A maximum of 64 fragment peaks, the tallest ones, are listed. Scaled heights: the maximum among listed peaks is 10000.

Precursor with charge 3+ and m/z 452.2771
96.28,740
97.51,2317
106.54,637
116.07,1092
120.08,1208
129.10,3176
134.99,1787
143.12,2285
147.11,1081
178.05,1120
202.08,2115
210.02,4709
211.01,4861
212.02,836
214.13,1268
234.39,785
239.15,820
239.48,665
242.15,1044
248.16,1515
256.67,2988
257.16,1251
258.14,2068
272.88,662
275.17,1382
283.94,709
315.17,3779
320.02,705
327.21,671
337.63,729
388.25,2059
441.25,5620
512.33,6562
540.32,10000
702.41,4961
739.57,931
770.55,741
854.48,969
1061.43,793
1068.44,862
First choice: GRLNVLSNILQK 99%
Modified residues: none; Formula: C59H107N19O17; Calculated mass: 1353.8092 Da; Share of listed intensity explained: 54%; Bonds covered: 9 of 11; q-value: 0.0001; Precursor neutral mass: 1353.809 Da; Residues the ladder does not order: G1-R2, S7-N8
Matched peaks: 129.10 (y1-H2O); 147.11 (y1); 214.13 (b2); 257.16 (y2-H2O); 258.14 (y2-NH3); 275.17 (y2); 315.17 (internal-LSN); 327.21 (b3); 388.25 (y3); 441.25 (b4); 512.33 (a5); 540.32 (b5); 702.41 (y6); 854.48 (b8)

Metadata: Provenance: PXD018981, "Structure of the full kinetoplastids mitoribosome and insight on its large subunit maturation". Organisms in this study: Leishmania tarentolae and Trypanosoma cruzi cruzi. The digesting enzyme was trypsin. The instrument was Q Exactive.